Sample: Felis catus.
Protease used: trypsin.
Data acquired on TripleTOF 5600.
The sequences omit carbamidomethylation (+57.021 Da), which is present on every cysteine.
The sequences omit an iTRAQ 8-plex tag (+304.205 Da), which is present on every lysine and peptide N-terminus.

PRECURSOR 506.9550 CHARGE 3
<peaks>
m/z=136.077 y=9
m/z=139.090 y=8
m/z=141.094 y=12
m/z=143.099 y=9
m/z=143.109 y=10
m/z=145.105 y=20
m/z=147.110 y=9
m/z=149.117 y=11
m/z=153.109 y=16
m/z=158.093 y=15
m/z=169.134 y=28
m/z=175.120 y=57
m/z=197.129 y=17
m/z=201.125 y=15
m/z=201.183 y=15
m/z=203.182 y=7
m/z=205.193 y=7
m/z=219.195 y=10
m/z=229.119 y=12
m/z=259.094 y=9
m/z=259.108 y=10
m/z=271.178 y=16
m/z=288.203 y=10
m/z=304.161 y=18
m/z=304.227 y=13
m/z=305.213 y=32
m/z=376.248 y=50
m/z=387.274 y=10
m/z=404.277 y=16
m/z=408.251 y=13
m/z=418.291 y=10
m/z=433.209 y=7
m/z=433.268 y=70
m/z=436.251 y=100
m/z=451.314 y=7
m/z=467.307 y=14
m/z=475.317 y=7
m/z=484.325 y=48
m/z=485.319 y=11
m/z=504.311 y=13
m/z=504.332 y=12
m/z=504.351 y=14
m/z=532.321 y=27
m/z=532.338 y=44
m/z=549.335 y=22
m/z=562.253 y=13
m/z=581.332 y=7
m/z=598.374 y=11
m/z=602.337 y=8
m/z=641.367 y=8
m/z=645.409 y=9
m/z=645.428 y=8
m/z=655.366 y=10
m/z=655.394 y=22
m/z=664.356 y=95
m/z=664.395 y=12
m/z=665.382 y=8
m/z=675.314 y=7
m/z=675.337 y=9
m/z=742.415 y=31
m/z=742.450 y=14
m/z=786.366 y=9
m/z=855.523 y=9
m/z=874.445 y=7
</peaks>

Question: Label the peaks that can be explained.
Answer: 175.12 y1, 288.20 y2, 387.27 y3, 484.33 y4, 598.37 y5, 655.39 y6, 742.42 y7, 436.25 b1, 549.34 b2, 664.36 b3, 158.09 y1-NH3, 271.18 y2-NH3, 581.33 y5-NH3, 408.25 a1, 305.21 intact tag

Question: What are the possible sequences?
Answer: MIDLSGNPVLR - secure

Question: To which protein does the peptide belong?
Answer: CDP-diacylglycerol--inositol 3-phosphatidyltransferase (CDIPT, A0ABI7ZMY1), residues 163 to 173.

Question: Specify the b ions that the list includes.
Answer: b1, b2 and b3.